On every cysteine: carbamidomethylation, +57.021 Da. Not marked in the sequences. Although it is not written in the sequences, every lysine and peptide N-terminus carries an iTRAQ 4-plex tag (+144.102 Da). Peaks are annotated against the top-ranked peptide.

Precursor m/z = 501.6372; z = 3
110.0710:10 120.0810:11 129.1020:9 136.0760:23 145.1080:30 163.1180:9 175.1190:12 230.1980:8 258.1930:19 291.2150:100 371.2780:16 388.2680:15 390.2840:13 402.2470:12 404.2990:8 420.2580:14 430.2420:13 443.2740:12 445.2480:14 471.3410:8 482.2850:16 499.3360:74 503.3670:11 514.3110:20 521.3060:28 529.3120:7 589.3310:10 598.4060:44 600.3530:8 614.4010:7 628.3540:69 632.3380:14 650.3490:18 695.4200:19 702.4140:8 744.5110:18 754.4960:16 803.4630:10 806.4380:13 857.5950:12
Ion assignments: 291.2150 (y1 +K), 420.2580 (y2 +E), 521.3060 (y3 +T), 650.3490 (y4 +E), 806.4380 (y6 +GV), 258.1930 (b1 +L), 371.2780 (b2 +I), 499.3360 (b3 +Q), 598.4060 (b4 +V), 754.4960 (b6 +VG), 402.2470 (y2-18), 632.3380 (y4-18), 230.1980 (a1), 471.3410 (a3), 145.1080 (intact tag)
Sequence: LIQVVGVETEK
Match confidence: firm
Theoretical neutral mass: 1501.8959 Da; Backbone bonds with an ion: 10 of 10; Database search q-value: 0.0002; Protein match: Dynein axonemal heavy chain 17 (Dnah17, Q69Z23); Protein's organism: Mus musculus; Stretches of unproven order: none

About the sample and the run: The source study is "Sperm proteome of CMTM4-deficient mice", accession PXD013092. Derived from Mus musculus. Recorded for this sample: material: sperm; itraq mix: Cmtm4 knockout and wild type. The protease used was trypsin. Instrument for these spectra: Q Exactive.